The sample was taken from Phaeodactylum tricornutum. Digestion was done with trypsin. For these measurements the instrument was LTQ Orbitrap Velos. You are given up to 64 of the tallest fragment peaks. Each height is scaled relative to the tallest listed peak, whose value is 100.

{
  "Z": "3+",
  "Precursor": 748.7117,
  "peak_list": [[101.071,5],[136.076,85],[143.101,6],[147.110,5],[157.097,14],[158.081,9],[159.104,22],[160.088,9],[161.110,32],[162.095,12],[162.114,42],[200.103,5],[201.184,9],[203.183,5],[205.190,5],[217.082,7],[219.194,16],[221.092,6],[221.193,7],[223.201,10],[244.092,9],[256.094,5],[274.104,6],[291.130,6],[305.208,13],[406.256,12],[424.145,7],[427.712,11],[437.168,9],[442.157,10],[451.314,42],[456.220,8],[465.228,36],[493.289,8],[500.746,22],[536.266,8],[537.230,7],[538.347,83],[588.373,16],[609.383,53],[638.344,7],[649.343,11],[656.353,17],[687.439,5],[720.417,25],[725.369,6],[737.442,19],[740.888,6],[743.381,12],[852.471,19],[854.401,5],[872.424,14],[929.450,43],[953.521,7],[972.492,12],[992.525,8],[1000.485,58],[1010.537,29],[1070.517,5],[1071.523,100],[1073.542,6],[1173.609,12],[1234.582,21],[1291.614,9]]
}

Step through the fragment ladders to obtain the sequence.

The precursor's neutral mass is 2243.113 Da, given m/z 748.7117 and charge 3+.

y ions, from the C-terminus, starting at water plus a proton (19.018):
y1 451.314: +432.296 = K(+304.21)
y2 538.347: +87.033 = S
y3 609.383: +71.036 = A
y4 737.442: +128.059 = Q
y5 852.471: +115.029 = D
y6 953.521: +101.050 = T
y7 1010.537: +57.016 = G
y8 1173.609: +163.072 = Y
Step from the final y ion to the whole peptide (MH+): 1070.51 = an unread stretch

The b series goes from the N-terminus, and its starting value is a proton (1.007):
b1 406.256: +405.249 = T with the terminal +304.21
b2 493.289: +87.033 = S
b3 656.353: +163.064 = Y
b4 743.381: +87.028 = S
b5 872.424: +129.043 = E
b6 929.450: +57.026 = G
b7 1000.485: +71.035 = A
b8 1071.523: +71.038 = A
b9 1234.582: +163.059 = Y
b10 1291.614: +57.032 = G

Matched peptide: (itraq8)-TSYSEGAAYGTDQASK(itraq8). Calculated mass: 2243.117 Da.

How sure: 0.99
Ion assignments: Imm-Q = 101.071; Imm-Y = 136.076; int. QA = 200.103; int. SE = 217.082; int. YG = 221.092; int. DQ = 244.092; int. SEG-H2O = 256.094; int. SEG = 274.104; b1 = 406.256; int. YSEG = 437.168; y1 = 451.314; b2 = 493.289; y2 = 538.347; y3 = 609.383; b3-H2O = 638.344; y10-H2O++ = 649.343; b3 = 656.353; y4-NH3 = 720.417; b4-H2O = 725.369; y4 = 737.442; b4 = 743.381; y5 = 852.471; b5 = 872.424; b6 = 929.450; y6 = 953.521; a7 = 972.492; y7-H2O = 992.525; b7 = 1000.485; y7 = 1010.537; b8 = 1071.523; y8 = 1173.609; b9 = 1234.582; b10 = 1291.614